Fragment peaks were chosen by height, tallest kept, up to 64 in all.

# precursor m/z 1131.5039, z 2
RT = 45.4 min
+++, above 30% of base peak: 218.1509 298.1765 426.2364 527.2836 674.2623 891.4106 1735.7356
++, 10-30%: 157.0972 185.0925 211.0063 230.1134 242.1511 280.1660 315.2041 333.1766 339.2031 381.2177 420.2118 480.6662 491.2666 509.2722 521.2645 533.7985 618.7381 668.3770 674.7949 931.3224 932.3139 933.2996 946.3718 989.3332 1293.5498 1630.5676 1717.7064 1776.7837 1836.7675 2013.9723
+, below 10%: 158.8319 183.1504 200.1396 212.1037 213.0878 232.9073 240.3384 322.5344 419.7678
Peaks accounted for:
157.10: a2+
185.09: b2+
200.14: y2-H2O+
212.10: int QT-H2O
218.15: y2+
230.11: int QT
242.15: int LQ
280.17: b3-H2O+
298.18: b3+
333.18: y3+
339.20: int PLQ
420.21: y4+
426.24: b4+
509.27: b5-H2O+
521.26: y5+
527.28: b5+
891.41: y9+
1293.55: y13+
1717.71: y17-H2O+
1735.74: y17+
1836.77: y18+
Assignment: SPLQTPTEDGSEEPGSETSDAK
Estimated confidence: fairly confident, 90%
Molecular formula: C91H144N24O43 | Theoretical neutral mass: 2260.9819 Da | Error: +5.0 ppm | Share of listed intensity explained: 65% | Bonds covered: 10 of 21 | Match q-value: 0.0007 | Source protein: Microtubule-associated protein tau (MAPT, P10636) | Protein positions: 46-67 | Protein's organism: Homo sapiens | Observed mass: 2260.993 Da | Residues the ladder does not order: S1-P2, P6-D9, G10-E13, P14-E17, A21-K22

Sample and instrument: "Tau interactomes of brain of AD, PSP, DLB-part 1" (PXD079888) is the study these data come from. The analysed material came from Homo sapiens. T18 anti-misfolded tau immunoprecipitation from PBS- or sarkosyl-soluble brain fractions, on-bead trypsin digestion; nanoLC C18 120 min gradient, Q Exactive DDA Top15 HCD, label-free quantification. Sample conditions: material: postmortem brain; clinical group: dementia with Lewy bodies; treatment: pull-down with T18 anti-misfolded tau antibody. The proteins had been digested by trypsin. Measured on Q Exactive (HCD).